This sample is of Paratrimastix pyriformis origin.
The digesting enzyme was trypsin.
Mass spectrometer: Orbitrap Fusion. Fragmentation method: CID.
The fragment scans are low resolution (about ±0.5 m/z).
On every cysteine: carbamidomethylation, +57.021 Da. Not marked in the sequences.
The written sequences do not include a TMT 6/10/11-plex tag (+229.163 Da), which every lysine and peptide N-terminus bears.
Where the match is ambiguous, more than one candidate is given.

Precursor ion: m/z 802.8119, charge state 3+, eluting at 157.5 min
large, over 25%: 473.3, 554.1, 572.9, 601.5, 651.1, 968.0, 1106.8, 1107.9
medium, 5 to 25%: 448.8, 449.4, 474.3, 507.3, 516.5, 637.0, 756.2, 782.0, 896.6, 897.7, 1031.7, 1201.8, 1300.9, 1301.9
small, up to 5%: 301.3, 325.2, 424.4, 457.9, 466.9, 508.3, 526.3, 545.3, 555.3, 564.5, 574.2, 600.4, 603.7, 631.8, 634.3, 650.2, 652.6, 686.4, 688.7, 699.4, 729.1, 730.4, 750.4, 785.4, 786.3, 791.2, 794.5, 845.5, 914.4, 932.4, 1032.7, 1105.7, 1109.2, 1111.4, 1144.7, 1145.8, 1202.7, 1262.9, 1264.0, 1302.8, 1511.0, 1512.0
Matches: {"APQGFDSVLGVPLPLNVPK": "99%"}
Monoisotopic mass: 2405.4088 Da
Share of listed intensity explained: 80%
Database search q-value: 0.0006
Protein: WWE domain-containing protein (PAPYR_2623, A0ABQ8UWL8)
Position in protein: 359-377
Organism: Paratrimastix pyriformis
Measured neutral mass: 2405.414 Da
Explained peaks: b1 301.3, y6^2 448.8, y2 473.3, y2 iso1 474.3, b8-H2O^2 507.3, b8^2 516.5, b3 526.3, y8^2 554.1, b9^2 572.9, b10^2 601.5, y9^2 603.7, b11^2 651.1, y4 686.4, y11^2 688.7, b5 730.4, b13^2 756.2, b6 845.5, y6 896.6, y6 iso1 897.7, b7 932.4, b17^2 968.0, b8 1031.7, b8 iso1 1032.7, y8 1106.8, b9 1144.7, b9 iso1 1145.8, b10 1201.8, b10 iso1 1202.7, y10 1262.9, y10 iso1 1264.0, b11 1300.9, b11 iso1 1301.9, b13 1511.0